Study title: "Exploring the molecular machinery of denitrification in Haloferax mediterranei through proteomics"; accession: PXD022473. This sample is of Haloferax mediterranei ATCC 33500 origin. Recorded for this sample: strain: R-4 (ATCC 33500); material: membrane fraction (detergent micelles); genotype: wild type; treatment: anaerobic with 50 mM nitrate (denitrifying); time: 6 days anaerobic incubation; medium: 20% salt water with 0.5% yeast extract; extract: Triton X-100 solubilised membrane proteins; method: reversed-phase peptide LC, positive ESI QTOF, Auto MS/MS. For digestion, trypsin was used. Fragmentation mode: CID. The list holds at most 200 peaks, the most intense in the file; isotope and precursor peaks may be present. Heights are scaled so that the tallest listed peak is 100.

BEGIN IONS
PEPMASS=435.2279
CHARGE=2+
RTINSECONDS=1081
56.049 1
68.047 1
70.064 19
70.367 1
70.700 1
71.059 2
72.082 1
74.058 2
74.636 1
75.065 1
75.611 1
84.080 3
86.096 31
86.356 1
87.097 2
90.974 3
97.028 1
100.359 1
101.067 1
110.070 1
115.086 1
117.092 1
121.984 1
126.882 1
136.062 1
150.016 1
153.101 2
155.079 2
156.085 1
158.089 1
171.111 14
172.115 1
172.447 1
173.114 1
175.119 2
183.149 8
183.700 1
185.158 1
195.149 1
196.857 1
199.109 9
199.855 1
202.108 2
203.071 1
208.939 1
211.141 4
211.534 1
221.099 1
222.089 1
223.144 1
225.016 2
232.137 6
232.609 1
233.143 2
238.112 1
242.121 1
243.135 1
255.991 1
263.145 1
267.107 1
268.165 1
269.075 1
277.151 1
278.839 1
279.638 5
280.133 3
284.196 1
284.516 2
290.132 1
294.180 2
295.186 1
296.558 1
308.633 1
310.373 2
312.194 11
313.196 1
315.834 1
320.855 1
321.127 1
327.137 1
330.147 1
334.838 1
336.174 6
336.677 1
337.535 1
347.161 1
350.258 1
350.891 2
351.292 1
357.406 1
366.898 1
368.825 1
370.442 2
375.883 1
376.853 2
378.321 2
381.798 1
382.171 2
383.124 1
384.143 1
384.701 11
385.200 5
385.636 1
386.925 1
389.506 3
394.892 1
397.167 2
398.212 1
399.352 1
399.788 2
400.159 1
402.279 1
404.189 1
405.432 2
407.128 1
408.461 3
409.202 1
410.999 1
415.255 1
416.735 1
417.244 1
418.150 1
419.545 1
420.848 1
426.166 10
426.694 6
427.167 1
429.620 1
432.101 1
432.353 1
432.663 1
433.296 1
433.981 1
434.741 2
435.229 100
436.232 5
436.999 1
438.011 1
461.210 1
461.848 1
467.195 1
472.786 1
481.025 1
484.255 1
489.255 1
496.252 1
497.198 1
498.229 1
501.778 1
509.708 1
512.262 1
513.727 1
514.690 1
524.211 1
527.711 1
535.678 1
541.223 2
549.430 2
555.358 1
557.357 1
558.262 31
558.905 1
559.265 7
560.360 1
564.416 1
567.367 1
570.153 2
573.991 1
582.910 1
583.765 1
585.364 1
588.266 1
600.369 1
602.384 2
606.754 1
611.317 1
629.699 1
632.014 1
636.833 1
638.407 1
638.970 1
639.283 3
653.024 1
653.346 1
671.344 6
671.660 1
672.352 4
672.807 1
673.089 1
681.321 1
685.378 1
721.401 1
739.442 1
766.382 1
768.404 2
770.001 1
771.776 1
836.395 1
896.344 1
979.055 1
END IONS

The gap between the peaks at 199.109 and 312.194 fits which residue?
The gap comes to 113.085. The residue that fits is leucine or isoleucine (L/I), residue mass 113.084.

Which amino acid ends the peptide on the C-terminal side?
Arginine, written R.

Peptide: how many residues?
8 residues.

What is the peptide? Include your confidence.
TPLPNDGR
Reliability: secure, 99%
Competing matches: nothing close

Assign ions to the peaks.
prec++ 435.229
y5 558.262
imm(L/I) 86.096
imm(P) 70.064
a2 171.111
y7++ 384.701
b3 312.194
b2 199.109
y5 isotope 559.265
y6++ 336.174
y2 232.137
y6 671.344
y5++ 279.638
y7++ isotope 385.200
y6 isotope 672.352
b3-H2O 294.180
y1 175.119
y7 768.404
b3 isotope 313.196
y1-NH3 158.089
a2 isotope 172.115
y6++ isotope 336.677
y3 347.161
y4 461.210
y3-NH3 330.147
a3 284.196
b3-H2O isotope 295.186
y6-H2O 653.346

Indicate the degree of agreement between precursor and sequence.
The error is +1.1 ppm, given a calculated m/z of 435.2274.

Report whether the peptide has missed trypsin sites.
None present.

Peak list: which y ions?
y1, y2, y3, y4, y5, y6 and y7.

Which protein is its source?
Nitrous-oxide reductase (nosZ, I3R9L6), residues 237 to 244.